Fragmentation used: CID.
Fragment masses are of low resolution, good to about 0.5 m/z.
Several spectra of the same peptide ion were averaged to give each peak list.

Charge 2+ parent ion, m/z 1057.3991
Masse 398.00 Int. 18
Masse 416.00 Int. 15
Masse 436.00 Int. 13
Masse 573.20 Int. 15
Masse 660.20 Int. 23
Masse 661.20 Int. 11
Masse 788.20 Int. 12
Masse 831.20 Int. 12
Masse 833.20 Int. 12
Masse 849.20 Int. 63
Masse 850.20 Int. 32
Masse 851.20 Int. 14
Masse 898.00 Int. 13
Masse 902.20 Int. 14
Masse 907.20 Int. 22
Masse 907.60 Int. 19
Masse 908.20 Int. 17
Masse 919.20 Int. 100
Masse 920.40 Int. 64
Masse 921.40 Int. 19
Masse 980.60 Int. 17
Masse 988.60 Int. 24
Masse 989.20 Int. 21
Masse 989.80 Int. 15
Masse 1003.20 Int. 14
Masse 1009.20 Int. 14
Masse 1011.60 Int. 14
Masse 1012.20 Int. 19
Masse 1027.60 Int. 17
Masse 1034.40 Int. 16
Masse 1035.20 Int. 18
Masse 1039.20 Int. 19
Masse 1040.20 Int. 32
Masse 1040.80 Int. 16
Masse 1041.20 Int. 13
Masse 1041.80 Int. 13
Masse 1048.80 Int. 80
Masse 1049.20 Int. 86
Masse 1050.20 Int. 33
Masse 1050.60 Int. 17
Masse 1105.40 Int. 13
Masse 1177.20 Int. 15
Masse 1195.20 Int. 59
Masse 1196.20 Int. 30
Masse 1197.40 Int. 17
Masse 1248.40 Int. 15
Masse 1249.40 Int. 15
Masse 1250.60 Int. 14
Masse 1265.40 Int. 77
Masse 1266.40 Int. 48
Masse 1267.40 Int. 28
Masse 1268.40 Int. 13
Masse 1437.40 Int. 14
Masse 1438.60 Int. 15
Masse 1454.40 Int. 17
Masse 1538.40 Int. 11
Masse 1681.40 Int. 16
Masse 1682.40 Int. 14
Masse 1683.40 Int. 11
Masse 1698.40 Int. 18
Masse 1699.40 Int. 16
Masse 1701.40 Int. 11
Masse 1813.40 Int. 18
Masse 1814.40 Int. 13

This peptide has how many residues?
Length: 17 residues.

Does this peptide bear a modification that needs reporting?
Yes. Modification(s): carbamidomethylation on C4 and carbamidomethylation on C8.

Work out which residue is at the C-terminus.
R = arginine.

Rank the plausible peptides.
HYDC[+57.0215]TGDC[+57.0215]ADMQSHFNR (99%)

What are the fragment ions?
919.20 -> y7, 1049.20 -> parent-NH3++, 1265.40 -> y10, 849.20 -> b7, 1195.20 -> b10, 1266.40 -> y10 M+1, 850.20 -> b7 M+1, 1196.20 -> b10 M+1, 660.20 -> y5, 907.20 -> y15++, 398.00 -> b3-H2O, 1698.40 -> y14, 1813.40 -> y15, 1454.40 -> b12, 1699.40 -> y14 M+1, 1681.40 -> y14-NH3, 1034.40 -> y8, 1248.40 -> y10-NH3, 1177.20 -> b10-H2O, 416.00 -> b3, 1438.60 -> y12 M+1, 1249.40 -> y10-NH3 M+1, 573.20 -> y4, 1437.40 -> y12, 1682.40 -> y14-NH3 M+1, 902.20 -> y7-NH3, 1009.20 -> b8, 1105.40 -> y9, 1814.40 -> y15 M+1, 436.00 -> y3, 788.20 -> y6, 831.20 -> b7-H2O, 1538.40 -> y13, 661.20 -> y5 M+1